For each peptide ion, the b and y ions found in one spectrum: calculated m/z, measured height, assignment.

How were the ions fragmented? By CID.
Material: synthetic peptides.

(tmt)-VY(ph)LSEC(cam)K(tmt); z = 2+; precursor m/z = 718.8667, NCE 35
* mass=329.239 | rel=38.0 | id=b1
* mass=376.276 | rel=40.0 | id=y1
* mass=433.236 | rel=1.0 | id=y5++
* mass=536.306 | rel=100.0 | id=y2
* mass=554.751 | rel=2.0 | id=y6++
* mass=572.268 | rel=36.0 | id=b2
* mass=665.349 | rel=27.0 | id=y3
* mass=685.352 | rel=35.0 | id=b3
* mass=752.381 | rel=59.0 | id=y4
* mass=772.384 | rel=7.0 | id=b4
* mass=865.465 | rel=48.0 | id=y5
* mass=901.427 | rel=55.0 | id=b5
* mass=1061.458 | rel=23.0 | id=b6
* mass=1108.495 | rel=63.0 | id=y6

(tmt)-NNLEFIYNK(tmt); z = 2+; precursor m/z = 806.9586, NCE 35
* mass=344.213 | rel=13.0 | id=b1
* mass=376.276 | rel=41.0 | id=y1
* mass=457.271 | rel=3.0 | id=y5++
* mass=458.256 | rel=27.0 | id=b2
* mass=490.319 | rel=35.0 | id=y2
* mass=571.340 | rel=29.0 | id=b3
* mass=578.334 | rel=1.0 | id=y7++
* mass=635.356 | rel=5.0 | id=y8++
* mass=653.382 | rel=83.0 | id=y3
* mass=700.383 | rel=100.0 | id=b4
* mass=766.466 | rel=45.0 | id=y4
* mass=847.451 | rel=54.0 | id=b5
* mass=913.534 | rel=75.0 | id=y5
* mass=960.535 | rel=66.0 | id=b6
* mass=1042.577 | rel=56.0 | id=y6
* mass=1123.599 | rel=27.0 | id=b7
* mass=1155.661 | rel=21.0 | id=y7
* mass=1237.641 | rel=25.0 | id=b8
* mass=1269.704 | rel=15.0 | id=y8

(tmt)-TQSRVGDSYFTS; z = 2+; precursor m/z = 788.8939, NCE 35
* mass=331.218 | rel=3.0 | id=b1
* mass=429.753 | rel=2.0 | id=b6++
* mass=459.276 | rel=4.0 | id=b2
* mass=487.267 | rel=100.0 | id=b7++
* mass=517.229 | rel=1.0 | id=y4
* mass=530.783 | rel=10.0 | id=b8++
* mass=546.308 | rel=2.0 | id=b3
* mass=604.261 | rel=3.0 | id=y5
* mass=612.315 | rel=19.0 | id=b9++
* mass=685.849 | rel=36.0 | id=b10++
* mass=702.410 | rel=7.0 | id=b4
* mass=719.288 | rel=1.0 | id=y6
* mass=736.373 | rel=42.0 | id=b11++
* mass=801.478 | rel=1.0 | id=b5
* mass=858.500 | rel=1.0 | id=b6
* mass=875.378 | rel=3.0 | id=y8
* mass=973.526 | rel=11.0 | id=b7
* mass=1031.479 | rel=2.0 | id=y9
* mass=1060.558 | rel=1.0 | id=b8
* mass=1118.511 | rel=3.0 | id=y10
* mass=1223.622 | rel=5.0 | id=b9
* mass=1246.570 | rel=3.0 | id=y11
* mass=1370.690 | rel=3.0 | id=b10

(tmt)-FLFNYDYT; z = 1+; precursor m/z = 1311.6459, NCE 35
* mass=377.239 | rel=3.0 | id=b1
* mass=490.323 | rel=8.0 | id=b2
* mass=637.391 | rel=13.0 | id=b3
* mass=751.434 | rel=21.0 | id=b4
* mass=914.497 | rel=21.0 | id=b5
* mass=1029.524 | rel=100.0 | id=b6
* mass=1192.588 | rel=50.0 | id=b7

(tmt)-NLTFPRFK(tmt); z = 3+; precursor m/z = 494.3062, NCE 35
* mass=262.176 | rel=2.3 | id=y2++
* mass=344.213 | rel=13.6 | id=b1
* mass=376.276 | rel=27.3 | id=y1
* mass=388.753 | rel=18.2 | id=y4++
* mass=457.297 | rel=18.2 | id=b2
* mass=462.287 | rel=11.4 | id=y5++
* mass=479.787 | rel=100.0 | id=b6++
* mass=512.811 | rel=6.8 | id=y6++
* mass=523.344 | rel=50.0 | id=y2
* mass=553.321 | rel=4.5 | id=b7++
* mass=558.345 | rel=40.9 | id=b3
* mass=569.353 | rel=22.7 | id=y7++
* mass=705.413 | rel=40.9 | id=b4

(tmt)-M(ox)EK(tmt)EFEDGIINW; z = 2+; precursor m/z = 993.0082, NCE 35
* mass=602.330 | rel=10.0 | id=y5
* mass=634.833 | rel=10.0 | id=b6++
* mass=692.347 | rel=76.7 | id=b7++
* mass=720.858 | rel=20.0 | id=b8++
* mass=777.400 | rel=60.0 | id=b9++
* mass=804.909 | rel=3.3 | id=y11++
* mass=833.942 | rel=70.0 | id=b10++
* mass=863.506 | rel=3.3 | id=b3
* mass=890.963 | rel=100.0 | id=b11++
* mass=1139.617 | rel=3.3 | id=b5
* mass=1268.660 | rel=6.7 | id=b6
* mass=1383.687 | rel=20.0 | id=b7
* mass=1553.792 | rel=6.7 | id=b9
* mass=1666.876 | rel=3.3 | id=b10

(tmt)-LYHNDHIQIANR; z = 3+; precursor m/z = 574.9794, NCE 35
* mass=175.119 | rel=5.0 | id=y1
* mass=289.162 | rel=2.0 | id=y2
* mass=322.192 | rel=7.0 | id=b3++
* mass=343.254 | rel=15.0 | id=b1
* mass=357.716 | rel=1.0 | id=y6++
* mass=360.199 | rel=13.0 | id=y3
* mass=379.213 | rel=8.0 | id=b4++
* mass=426.246 | rel=38.0 | id=y7++
* mass=436.727 | rel=39.0 | id=b5++
* mass=473.283 | rel=32.0 | id=y4
* mass=483.759 | rel=19.0 | id=y8++
* mass=505.256 | rel=100.0 | id=b6++
* mass=506.318 | rel=25.0 | id=b2
* mass=540.781 | rel=8.0 | id=y9++
* mass=561.798 | rel=22.0 | id=b7++
* mass=601.342 | rel=98.0 | id=y5
* mass=609.310 | rel=5.0 | id=y10++
* mass=625.828 | rel=39.0 | id=b8++
* mass=643.377 | rel=19.0 | id=b3
* mass=682.370 | rel=18.0 | id=b9++
* mass=690.842 | rel=4.0 | id=y11++
* mass=714.426 | rel=68.0 | id=y6
* mass=717.888 | rel=11.0 | id=b10++
* mass=757.419 | rel=13.0 | id=b4
* mass=774.910 | rel=12.0 | id=b11++
* mass=851.485 | rel=18.0 | id=y7
* mass=872.446 | rel=57.0 | id=b5
* mass=966.512 | rel=6.0 | id=y8
* mass=1009.505 | rel=4.0 | id=b6
* mass=1080.554 | rel=2.0 | id=y9
* mass=1122.589 | rel=1.0 | id=b7

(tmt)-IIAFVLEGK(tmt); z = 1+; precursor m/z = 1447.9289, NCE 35
* mass=433.297 | rel=23.0 | id=y2
* mass=456.338 | rel=13.0 | id=b2
* mass=527.375 | rel=34.0 | id=b3
* mass=562.340 | rel=19.0 | id=y3
* mass=674.444 | rel=69.0 | id=b4
* mass=675.424 | rel=35.0 | id=y4
* mass=773.512 | rel=100.0 | id=b5
* mass=774.492 | rel=22.0 | id=y5
* mass=886.596 | rel=62.0 | id=b6
* mass=921.561 | rel=27.0 | id=y6
* mass=992.598 | rel=34.0 | id=y7
* mass=1015.639 | rel=95.0 | id=b7
* mass=1072.660 | rel=20.0 | id=b8
* mass=1105.682 | rel=48.0 | id=y8

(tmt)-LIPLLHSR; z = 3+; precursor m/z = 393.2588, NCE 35
* mass=175.119 | rel=8.0 | id=y1
* mass=200.109 | rel=27.0 | id=y3++
* mass=256.651 | rel=22.0 | id=y4++
* mass=262.151 | rel=27.0 | id=y2
* mass=343.254 | rel=7.0 | id=b1
* mass=361.719 | rel=27.0 | id=y6++
* mass=399.210 | rel=59.0 | id=y3
* mass=456.338 | rel=100.0 | id=b2
* mass=458.813 | rel=9.0 | id=b6++
* mass=502.329 | rel=3.0 | id=b7++
* mass=512.294 | rel=67.0 | id=y4
* mass=625.378 | rel=11.0 | id=y5
* mass=666.475 | rel=68.0 | id=b4
* mass=722.431 | rel=3.0 | id=y6
* mass=779.559 | rel=17.0 | id=b5